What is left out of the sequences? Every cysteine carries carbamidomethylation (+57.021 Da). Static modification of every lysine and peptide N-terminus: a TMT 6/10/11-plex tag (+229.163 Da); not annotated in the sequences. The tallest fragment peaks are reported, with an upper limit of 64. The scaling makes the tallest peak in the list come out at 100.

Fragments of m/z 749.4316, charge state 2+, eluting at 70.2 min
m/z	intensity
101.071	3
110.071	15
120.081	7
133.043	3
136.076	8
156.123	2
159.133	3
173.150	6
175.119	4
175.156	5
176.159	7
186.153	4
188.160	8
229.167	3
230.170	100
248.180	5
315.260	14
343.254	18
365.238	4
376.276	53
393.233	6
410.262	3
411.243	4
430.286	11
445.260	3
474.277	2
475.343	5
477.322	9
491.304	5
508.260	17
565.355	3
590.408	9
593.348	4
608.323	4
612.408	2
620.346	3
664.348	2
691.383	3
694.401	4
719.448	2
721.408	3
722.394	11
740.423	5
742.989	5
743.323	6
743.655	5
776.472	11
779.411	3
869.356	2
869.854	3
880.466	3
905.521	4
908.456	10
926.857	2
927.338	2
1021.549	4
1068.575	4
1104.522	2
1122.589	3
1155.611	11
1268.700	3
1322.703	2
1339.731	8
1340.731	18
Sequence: LSYEGELTK
How sure: confident
Next best: none in contention
Elemental formula: C62[13C]8H114N12[15N]2O21; Theoretical neutral mass: 1496.8492 Da; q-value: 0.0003; Source protein: Pigment epithelium-derived factor (SERPINF1, Q95121); Protein positions: 317-325; Organism: Bos taurus; Order not shown by the fragments: none
Marked peaks:
101.071	3	?
110.071	15	?
120.081	7	?
133.043	3	?
136.076	8	immonium Y
156.123	2	?
159.133	3	?
173.150	6	?
175.119	4	?
175.156	5	?
176.159	7	?
186.153	4	?
188.160	8	?
229.167	3	?
230.170	100	intact tag
248.180	5	?
315.260	14	a1
343.254	18	b1
365.238	4	?
376.276	53	y1
393.233	6	?
410.262	3	?
411.243	4	?
430.286	11	b2
445.260	3	?
474.277	2	?
475.343	5	?
477.322	9	y2
491.304	5	?
508.260	17	?
565.355	3	a3
590.408	9	y3
593.348	4	b3
608.323	4	?
612.408	2	?
620.346	3	?
664.348	2	?
691.383	3	?
694.401	4	a4
719.448	2	y4
721.408	3	?
722.394	11	b4
740.423	5	prec-18^2+
742.989	5	?
743.323	6	?
743.655	5	?
776.472	11	y5
779.411	3	b5
869.356	2	?
869.854	3	?
880.466	3	a6
905.521	4	y6
908.456	10	b6
926.857	2	?
927.338	2	?
1021.549	4	b7
1068.575	4	y7
1104.522	2	?
1122.589	3	b8
1155.611	11	y8
1268.700	3	?
1322.703	2	?
1339.731	8	?
1340.731	18	?

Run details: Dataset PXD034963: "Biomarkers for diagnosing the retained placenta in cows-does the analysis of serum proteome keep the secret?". The sample derives from Bos taurus. Experimental condition: material: serum; time: 12-24 h after calving; mixed groups: retained placenta and physiologic puerperium samples plus pooled internal standard. The digest was prepared with trypsin. Spectra from Q Exactive.